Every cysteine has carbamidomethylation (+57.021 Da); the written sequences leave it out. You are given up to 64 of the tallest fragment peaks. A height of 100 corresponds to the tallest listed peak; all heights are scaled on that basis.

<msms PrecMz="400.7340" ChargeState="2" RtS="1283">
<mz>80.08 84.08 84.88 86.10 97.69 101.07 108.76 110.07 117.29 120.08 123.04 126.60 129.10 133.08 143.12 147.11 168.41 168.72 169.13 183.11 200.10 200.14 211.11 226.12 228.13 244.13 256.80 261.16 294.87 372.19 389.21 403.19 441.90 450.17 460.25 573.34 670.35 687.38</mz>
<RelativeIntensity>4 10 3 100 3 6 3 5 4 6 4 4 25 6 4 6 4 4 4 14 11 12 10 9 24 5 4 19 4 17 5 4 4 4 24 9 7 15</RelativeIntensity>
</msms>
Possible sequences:
#1 INIAQNK	99%
PTMs: none; Molecular formula: C34H61N11O11; Precursor mass error: -2.2 ppm; Cleavages seen: 6 of 6
Ions assigned:
  86.10 imm(L/I)
  129.10 y(1)-18
  228.13 b(2)
  460.25 y(4)
  261.16 y(2)
  372.19 y(3)-17
  687.38 y(6)
  200.14 a(2)
  200.10 internal-AQ
  211.11 b(2)-17
  84.08 imm(K-17)
  573.34 y(5)
  670.35 y(6)-17
  147.11 y(1)
  101.07 imm(Q)
  389.21 y(3)
  244.13 y(2)-17

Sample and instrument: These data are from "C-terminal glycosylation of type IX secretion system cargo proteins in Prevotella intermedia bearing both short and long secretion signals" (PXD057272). Biological source: Prevotella intermedia ATCC 25611 = DSM 20706. Sample details: strain: ATCC 25611; medium: brain-heart infusion and tryptic soy broth with hemin, vitamin K and cysteine; time: 24 h growth. The proteins had been digested by trypsin. Mass spectrometer used: Orbitrap Fusion Lumos.